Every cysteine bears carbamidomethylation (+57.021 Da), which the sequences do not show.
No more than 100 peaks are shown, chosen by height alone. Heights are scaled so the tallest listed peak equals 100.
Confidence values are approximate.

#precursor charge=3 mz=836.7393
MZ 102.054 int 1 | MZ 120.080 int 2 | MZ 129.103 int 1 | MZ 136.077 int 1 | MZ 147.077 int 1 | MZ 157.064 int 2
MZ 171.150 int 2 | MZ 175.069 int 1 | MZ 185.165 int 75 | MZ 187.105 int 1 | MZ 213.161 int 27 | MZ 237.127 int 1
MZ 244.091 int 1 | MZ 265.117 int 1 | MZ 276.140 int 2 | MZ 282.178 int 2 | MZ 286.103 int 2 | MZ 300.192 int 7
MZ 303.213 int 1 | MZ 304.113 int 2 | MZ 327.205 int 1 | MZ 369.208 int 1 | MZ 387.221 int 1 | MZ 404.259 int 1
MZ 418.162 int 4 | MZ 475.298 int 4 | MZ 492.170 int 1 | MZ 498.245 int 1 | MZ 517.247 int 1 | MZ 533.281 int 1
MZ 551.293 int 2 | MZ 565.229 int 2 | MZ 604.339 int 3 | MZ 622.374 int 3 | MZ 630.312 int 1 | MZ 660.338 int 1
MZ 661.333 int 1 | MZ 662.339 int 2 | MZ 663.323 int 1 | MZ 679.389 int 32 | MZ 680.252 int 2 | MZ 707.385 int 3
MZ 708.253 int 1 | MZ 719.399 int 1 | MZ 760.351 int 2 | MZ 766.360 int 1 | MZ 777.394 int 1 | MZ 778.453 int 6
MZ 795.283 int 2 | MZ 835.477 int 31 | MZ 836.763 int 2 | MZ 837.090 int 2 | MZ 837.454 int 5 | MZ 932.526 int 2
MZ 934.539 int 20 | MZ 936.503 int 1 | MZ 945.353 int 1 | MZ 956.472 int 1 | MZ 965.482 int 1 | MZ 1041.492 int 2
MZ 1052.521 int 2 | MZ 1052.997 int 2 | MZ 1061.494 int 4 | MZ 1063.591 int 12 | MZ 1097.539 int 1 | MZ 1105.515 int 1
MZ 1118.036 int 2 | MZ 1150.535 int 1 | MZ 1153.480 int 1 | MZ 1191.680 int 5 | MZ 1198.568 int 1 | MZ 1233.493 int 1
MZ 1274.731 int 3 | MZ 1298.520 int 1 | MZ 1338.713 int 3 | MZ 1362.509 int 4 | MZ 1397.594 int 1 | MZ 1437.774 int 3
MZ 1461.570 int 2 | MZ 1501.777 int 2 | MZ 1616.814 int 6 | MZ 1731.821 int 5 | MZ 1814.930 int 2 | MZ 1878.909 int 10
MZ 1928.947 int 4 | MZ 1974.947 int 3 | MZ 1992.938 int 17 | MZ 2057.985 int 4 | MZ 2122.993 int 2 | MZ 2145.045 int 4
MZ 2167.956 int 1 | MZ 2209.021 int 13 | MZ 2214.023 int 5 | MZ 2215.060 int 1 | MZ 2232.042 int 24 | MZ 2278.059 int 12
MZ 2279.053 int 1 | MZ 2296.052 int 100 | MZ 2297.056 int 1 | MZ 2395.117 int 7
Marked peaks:
* 303.213 = y2 +RK
* 404.259 = y3 +T
* 475.298 = y4 +A
* 622.374 = y5 +F
* 679.389 = y6 +G
* 778.453 = y7 +V
* 934.539 = y9 +VG
* 1063.591 = y10 +E
* 1191.680 = y11 +K
* 1338.713 = y12 +M[Oxidation]
* 1501.777 = y13 +Y
* 1616.814 = y14 +D
* 1731.821 = y15 +D
* 1878.909 = y16 +F
* 1992.938 = y17 +N
* 1061.494 = y18^2 +E
* 2209.021 = y19 +S
* 2296.052 = y20 +S
* 2395.117 = y21 +V
* 213.161 = b2 +LV
* 300.192 = b3 +S
* 387.221 = b4 +S
* 630.312 = b6 +EN
* 1052.997 = b19^2
* 129.103 = y1-18
* 1437.774 = y13-64
* 1928.947 = y17-64
* 1974.947 = y17-18
* 2057.985 = y18-64
* 2232.042 = y20-64
* 2278.059 = y20-18
* 282.178 = b3-18
* 369.208 = b4-18
* 498.245 = b5-18
* 760.351 = b7-17
* 1153.480 = b10-17
* 185.165 = a2
* 147.077 = int SS-28
* 175.069 = int SS
* 187.105 = int VS
* 244.091 = int EN
* 286.103 = int SSE-18
* 304.113 = int SSE
* 492.170 = int NFDD
* 102.054 = imm. E
* 120.080 = imm. F
* 136.077 = imm. Y
* 2279.053 = y20-18 M+1
* 2297.056 = y20 M+1
Assignment: LVSSENFDDYM[Oxidation]KEVGVGFATRK
Match confidence: confident, 99%
Chemical formula: C110H170N28O37S; Theoretical neutral mass: 2507.2002 Da; Matched intensity: 78%; Backbone bonds with an ion: 19 of 21; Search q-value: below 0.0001; Protein's organism: Homo sapiens; Observed mass: 2507.196 Da

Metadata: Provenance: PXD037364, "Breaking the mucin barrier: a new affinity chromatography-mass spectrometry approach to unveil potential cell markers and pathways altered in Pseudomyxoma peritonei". Species listed for the study: Homo sapiens and Trypanosoma cruzi cruzi. Peptides were generated by digestion with trypsin. The mass spectrometer used for acquisition was TripleTOF 6600.